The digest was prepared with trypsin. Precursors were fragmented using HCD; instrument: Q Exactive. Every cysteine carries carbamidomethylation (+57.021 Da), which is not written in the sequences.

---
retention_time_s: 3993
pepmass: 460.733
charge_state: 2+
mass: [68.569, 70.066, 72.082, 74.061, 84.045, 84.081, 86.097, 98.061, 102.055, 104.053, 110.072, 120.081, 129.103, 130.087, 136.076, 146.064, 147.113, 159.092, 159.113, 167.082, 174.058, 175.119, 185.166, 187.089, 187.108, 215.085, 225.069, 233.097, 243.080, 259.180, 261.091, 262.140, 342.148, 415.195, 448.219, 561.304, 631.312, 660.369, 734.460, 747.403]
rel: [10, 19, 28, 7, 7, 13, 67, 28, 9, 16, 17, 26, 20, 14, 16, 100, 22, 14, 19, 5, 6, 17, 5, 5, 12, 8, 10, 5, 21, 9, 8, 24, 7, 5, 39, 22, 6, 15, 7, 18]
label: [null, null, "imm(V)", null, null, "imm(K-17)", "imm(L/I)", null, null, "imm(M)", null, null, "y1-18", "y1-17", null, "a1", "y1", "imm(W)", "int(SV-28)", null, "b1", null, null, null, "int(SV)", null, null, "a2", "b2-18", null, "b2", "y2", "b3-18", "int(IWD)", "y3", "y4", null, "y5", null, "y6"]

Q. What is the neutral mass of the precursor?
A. That works out to 919.451 Da: (m/z − 1.00728) × 2.

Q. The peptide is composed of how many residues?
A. Its length is 7 residues.

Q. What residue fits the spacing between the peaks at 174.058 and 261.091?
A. That is a gap of 87.033, so it matches serine (S) (residue mass 87.032).

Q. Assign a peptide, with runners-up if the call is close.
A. (+26)-M(ox)SVIWDK
Confidence: 90%